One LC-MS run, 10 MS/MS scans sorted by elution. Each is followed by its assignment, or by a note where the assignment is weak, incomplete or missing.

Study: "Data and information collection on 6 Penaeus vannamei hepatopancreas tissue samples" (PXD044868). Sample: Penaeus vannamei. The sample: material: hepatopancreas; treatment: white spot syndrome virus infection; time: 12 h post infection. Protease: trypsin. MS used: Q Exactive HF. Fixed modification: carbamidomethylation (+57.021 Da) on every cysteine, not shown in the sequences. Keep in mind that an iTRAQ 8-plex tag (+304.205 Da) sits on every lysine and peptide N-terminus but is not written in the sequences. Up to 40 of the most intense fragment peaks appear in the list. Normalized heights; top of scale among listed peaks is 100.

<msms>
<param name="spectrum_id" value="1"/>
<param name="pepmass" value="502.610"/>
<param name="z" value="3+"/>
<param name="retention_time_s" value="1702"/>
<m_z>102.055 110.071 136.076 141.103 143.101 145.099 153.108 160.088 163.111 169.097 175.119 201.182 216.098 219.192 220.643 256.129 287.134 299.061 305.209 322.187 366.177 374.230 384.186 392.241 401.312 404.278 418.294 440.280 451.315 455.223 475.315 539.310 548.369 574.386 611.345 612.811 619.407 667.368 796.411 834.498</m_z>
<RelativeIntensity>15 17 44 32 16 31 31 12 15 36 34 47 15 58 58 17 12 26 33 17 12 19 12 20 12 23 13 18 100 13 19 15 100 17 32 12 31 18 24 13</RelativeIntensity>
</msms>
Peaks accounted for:
451.315: y1 +K
611.345: y2 +C
392.241: b1 +S
539.310: b2 +F
667.368: b3 +Q
796.411: b4 +E
102.055: imm. E
305.209: whole tag
Peptide call: SFQEVCK - firm
PTMs: only the fixed ones | Chemical formula: C52[13C]14H108N16[15N]2O19S | Calculated mass: 1504.8169 Da | Share of listed intensity explained: 24%

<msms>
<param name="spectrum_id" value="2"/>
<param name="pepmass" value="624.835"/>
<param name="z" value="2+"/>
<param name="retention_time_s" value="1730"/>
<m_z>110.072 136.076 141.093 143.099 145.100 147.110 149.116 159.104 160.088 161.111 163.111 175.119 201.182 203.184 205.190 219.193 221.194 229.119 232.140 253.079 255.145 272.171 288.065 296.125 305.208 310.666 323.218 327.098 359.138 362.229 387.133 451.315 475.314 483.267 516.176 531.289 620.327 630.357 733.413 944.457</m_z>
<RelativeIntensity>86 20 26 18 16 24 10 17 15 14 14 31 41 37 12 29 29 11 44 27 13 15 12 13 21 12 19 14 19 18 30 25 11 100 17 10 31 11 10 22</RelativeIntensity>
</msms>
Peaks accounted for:
175.119: y1 +R
232.140: y2 +G
110.072: imm. H
Peptide call: FEAHLDGR - good
PTMs: only the fixed ones | Chemical formula: C48[13C]7H85N16[15N]O16 | Calculated mass: 1247.6565 Da | Share of listed intensity explained: 17%

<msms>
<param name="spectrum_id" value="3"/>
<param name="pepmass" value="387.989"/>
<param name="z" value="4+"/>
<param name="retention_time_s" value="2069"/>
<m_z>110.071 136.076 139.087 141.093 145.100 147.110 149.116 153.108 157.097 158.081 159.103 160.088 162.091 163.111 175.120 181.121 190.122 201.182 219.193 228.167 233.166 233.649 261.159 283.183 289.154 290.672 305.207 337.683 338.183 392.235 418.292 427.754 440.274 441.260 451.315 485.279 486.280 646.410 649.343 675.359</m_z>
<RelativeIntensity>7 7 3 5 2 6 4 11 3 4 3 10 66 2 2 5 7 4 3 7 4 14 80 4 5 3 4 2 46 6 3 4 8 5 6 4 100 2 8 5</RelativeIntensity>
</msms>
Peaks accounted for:
451.315: y1 +K
418.292: b1 +L
646.410: b3 +VE
392.235: b4++ +H
427.754: b5++ +A
110.071: imm. H
Peptide call: LVEHAMIK - good
PTMs: only the fixed ones | Chemical formula: C56[13C]14H121N17[15N]2O17S | Calculated mass: 1547.9319 Da | Share of listed intensity explained: 6%

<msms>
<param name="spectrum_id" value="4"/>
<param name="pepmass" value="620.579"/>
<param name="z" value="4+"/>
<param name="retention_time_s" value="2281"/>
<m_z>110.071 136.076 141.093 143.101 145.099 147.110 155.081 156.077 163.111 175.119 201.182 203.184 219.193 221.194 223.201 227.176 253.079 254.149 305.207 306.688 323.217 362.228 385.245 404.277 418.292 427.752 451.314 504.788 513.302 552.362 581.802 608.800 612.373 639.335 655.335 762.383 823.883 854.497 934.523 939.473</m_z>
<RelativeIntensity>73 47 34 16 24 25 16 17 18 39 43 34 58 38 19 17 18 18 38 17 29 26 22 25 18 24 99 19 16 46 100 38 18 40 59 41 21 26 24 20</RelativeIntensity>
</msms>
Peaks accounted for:
451.314: y1 +K
552.362: y2 +T
581.802: b8++
655.335: b9++ +F
762.383: b11++ +VD
Peptide call: RTELGDADFVDM[Oxidation]SGLTK - good
PTMs: oxidation on M12 | Chemical formula: C92[13C]14H175N27[15N]2O36S | Calculated mass: 2478.2886 Da | Share of listed intensity explained: 26%

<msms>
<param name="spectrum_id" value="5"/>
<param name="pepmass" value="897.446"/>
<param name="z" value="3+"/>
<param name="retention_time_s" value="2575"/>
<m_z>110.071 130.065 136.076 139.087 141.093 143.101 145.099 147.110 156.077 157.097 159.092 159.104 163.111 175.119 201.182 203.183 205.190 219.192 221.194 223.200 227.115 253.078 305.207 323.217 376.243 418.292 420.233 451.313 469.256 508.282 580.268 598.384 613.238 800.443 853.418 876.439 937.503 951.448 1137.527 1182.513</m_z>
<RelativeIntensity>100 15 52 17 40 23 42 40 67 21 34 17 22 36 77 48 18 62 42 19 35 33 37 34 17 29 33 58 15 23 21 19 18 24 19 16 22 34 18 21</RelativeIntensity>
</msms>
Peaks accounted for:
451.313: y1 +K
598.384: y2 +F
800.443: y4 +SD
937.503: y5 +H
469.256: y5++
580.268: b2 +CD
951.448: b6
1137.527: b7 +W
110.071: imm. H
159.092: imm. W
Peptide call: CDGQSVWEVM[Oxidation]LQHSDFK - good
PTMs: oxidation on M10 | Chemical formula: C103[13C]14H180N30[15N]2O36S2 | Calculated mass: 2689.3090 Da | Share of listed intensity explained: 26%

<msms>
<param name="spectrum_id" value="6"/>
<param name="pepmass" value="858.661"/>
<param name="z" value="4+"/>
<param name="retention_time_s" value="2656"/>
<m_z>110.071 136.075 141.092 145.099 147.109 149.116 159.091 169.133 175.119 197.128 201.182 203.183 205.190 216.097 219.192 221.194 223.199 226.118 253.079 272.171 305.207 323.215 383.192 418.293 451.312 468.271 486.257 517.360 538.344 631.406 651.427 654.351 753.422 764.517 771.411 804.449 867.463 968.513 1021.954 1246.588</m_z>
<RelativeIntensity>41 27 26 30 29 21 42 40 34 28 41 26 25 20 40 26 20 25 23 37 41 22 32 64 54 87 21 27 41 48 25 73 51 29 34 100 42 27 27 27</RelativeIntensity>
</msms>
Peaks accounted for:
175.119: y1 +R
272.171: y2 +P
771.411: y8
1246.588: y12
1021.954: y18++
468.271: b1 +Y
654.351: b2 +W
753.422: b3 +V
867.463: b4 +N
968.513: b5 +T
226.118: internal-PAG
110.071: imm. H
136.075: imm. Y
159.091: imm. W
Peptide call: YWVNTPAGPVWDTQEHSEQMSGGNLAPR - good
PTMs: only the fixed ones | Chemical formula: C144[13C]7H223N42[15N]O47S | Calculated mass: 3430.6307 Da | Share of listed intensity explained: 39%

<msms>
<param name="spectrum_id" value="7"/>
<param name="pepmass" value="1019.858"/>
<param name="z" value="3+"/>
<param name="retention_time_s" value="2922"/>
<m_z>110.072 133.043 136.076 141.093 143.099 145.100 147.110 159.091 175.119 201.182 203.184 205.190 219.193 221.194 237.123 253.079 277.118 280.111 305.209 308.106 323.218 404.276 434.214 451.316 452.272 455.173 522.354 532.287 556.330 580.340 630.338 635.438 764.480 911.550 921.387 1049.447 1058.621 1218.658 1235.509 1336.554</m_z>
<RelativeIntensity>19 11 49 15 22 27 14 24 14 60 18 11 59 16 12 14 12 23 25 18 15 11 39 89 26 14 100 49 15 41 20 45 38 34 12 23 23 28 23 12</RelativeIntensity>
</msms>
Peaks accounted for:
175.119: y1 +R
532.287: y4 +PPY
556.330: y6++ +FK
580.340: b2 +FQ
136.076: imm. Y
159.091: imm. W
Peptide call: FQPQGPEGEEWEIDFKPPYR - tentative

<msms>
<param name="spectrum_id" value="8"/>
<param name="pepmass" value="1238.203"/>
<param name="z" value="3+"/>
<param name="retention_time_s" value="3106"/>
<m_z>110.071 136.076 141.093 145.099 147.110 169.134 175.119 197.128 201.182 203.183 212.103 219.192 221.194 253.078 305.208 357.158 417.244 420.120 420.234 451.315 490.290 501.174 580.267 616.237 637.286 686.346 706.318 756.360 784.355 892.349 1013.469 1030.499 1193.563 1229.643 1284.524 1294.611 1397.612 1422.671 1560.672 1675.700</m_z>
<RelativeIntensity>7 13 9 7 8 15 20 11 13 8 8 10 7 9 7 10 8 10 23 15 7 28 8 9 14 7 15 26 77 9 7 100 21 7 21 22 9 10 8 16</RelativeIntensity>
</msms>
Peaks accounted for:
175.119: y1 +R
417.244: y3 +LE
706.318: y5 +CE
1030.499: y8 +PNL
1193.563: y9 +Y
1294.611: y10 +T
1422.671: y12 +GA
420.234: b1 +D
580.267: b2 +C
637.286: b3 +G
784.355: b4 +F
1284.524: b8
1397.612: b9 +I
1560.672: b10 +Y
1675.700: b11 +D
1013.469: y8-NH3
756.360: a4
169.134: internal-PV-CO
197.128: internal-PV
212.103: internal-PN
357.158: internal-PVC
420.120: internal-CGSD
501.174: internal-PCQD
616.237: internal-PVCGSD
136.076: imm. Y
Peptide call: DCGFPCQDIYDPVCGSDGATYPNLCELER - firm
PTMs: only the fixed ones | Chemical formula: C149[13C]7H234N41[15N]O55S4 | Calculated mass: 3711.5893 Da | Share of listed intensity explained: 80%

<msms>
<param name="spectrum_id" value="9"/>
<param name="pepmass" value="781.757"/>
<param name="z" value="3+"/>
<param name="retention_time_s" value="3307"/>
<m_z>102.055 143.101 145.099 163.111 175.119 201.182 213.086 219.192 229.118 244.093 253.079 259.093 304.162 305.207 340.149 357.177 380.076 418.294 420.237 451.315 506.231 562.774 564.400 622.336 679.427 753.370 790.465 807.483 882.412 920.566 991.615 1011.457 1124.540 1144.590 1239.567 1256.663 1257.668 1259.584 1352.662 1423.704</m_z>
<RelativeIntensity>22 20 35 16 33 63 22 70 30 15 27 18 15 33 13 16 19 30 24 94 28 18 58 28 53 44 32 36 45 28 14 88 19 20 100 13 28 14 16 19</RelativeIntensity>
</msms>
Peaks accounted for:
451.315: y1 +K
564.400: y2 +I
679.427: y3 +D
807.483: y4 +Q
920.566: y5 +I
991.615: y6 +A
420.237: b1 +D
622.336: b3 +TT
753.370: b4 +M
882.412: b5 +E
1011.457: b6 +E
1124.540: b7 +I
1239.567: b8 +D
1352.662: b9 +L
1423.704: b10 +A
790.465: y4-NH3
229.118: internal-ID
244.093: internal-QD
259.093: internal-EE
357.177: internal-IQD
102.055: imm. E
Peptide call: DTTMEEIDLAIQDIK - firm
PTMs: only the fixed ones | Chemical formula: C87[13C]14H171N23[15N]2O35S | Calculated mass: 2342.2501 Da | Share of listed intensity explained: 61%

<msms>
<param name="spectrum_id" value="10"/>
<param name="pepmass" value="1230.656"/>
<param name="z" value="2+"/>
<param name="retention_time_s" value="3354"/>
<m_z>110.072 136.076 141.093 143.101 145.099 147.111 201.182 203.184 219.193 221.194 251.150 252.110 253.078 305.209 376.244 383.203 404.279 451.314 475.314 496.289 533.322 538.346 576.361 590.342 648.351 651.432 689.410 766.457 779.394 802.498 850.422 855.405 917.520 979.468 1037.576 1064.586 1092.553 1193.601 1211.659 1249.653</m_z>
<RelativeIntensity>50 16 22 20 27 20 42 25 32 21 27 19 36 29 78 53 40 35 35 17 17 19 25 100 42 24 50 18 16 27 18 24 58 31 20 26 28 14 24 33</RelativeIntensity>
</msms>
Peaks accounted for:
451.314: y1 +K
538.346: y2 +S
651.432: y3 +L
766.457: y4 +D
1037.576: y7 +VGD
1249.653: y9 +PD
376.244: b1 +A
475.314: b2 +V
590.342: b3 +D
689.410: b4 +V
802.498: b5 +I
917.520: b6 +D
1064.586: b7 +F
1211.659: b8 +F
305.209: whole tag
Peptide call: AVDVIDFFPDVGDDLSK - firm
PTMs: only the fixed ones | Chemical formula: C98[13C]14H174N24[15N]2O35 | Calculated mass: 2459.3045 Da | Share of listed intensity explained: 46%